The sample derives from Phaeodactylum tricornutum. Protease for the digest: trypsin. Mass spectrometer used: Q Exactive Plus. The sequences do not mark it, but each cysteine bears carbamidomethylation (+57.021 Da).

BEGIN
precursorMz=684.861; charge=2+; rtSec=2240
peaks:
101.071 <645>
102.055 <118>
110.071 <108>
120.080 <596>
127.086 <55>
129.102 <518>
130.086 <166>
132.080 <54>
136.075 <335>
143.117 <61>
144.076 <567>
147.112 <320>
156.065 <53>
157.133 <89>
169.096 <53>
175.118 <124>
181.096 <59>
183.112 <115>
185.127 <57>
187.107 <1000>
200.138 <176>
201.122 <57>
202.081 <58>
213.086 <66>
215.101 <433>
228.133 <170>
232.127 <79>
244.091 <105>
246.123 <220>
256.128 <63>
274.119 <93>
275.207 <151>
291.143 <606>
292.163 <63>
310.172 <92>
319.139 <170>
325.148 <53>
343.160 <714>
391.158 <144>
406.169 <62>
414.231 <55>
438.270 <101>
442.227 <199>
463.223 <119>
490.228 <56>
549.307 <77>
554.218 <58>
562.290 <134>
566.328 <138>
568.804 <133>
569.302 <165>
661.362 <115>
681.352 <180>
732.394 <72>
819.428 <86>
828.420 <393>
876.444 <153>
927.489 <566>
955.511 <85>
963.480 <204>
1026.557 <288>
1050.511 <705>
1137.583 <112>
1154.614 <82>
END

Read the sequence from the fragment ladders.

The precursor ion (m/z 684.861, charge 2+) has a neutral mass of 1367.707 Da.

y ladder from the C-terminus, baseline water + proton = 19.018:
y1 147.112: +128.094 = K
y2 275.207: +128.095 = K
y3 438.270: +163.063 = Y
y4 566.328: +128.058 = Q
y5 681.352: +115.024 = D
y6 828.420: +147.068 = F
y7 927.489: +99.069 = V
y8 1026.557: +99.068 = V
y9 1154.614: +128.057 = Q
End of the y ladder to MH+: 214.10 = a gap that could be D + V

b series, read from the N-terminus, starting from a proton (1.007):
b2 215.101: +214.094 = a gap that could be D + V
b3 343.160: +128.059 = Q
b4 442.227: +99.067 = V

Sequence with mass gaps: <214.094>QVVFDQYKK.

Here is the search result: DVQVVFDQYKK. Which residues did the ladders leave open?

214.094 = DV (calculated 214.095)
Whole peptide: calculated 1367.709 Da, measured 1367.707.

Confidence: 99%
Fragment matches: 101.07 = Imm-Q; 120.08 = Imm-F; 129.10 = y1-H2O; 130.09 = y1-NH3; 136.08 = Imm-Y; 147.11 = y1; 187.11 = a2; 200.14 = internal-VQ-CO; 215.10 = b2; 228.13 = internal-VQ; 244.09 = internal-DQ; 275.21 = y2; 292.16 = internal-YK; 325.15 = b3-H2O; 343.16 = b3; 391.16 = internal-FDQ; 414.23 = a4; 438.27 = y3; 442.23 = b4; 490.23 = internal-VFDQ; 554.22 = internal-FDQY; 566.33 = y4; 568.80 = y9-H2O++; 569.30 = y9-NH3++; 681.35 = y5; 828.42 = y6; 927.49 = y7; 1026.56 = y8; 1137.58 = y9-NH3; 1154.61 = y9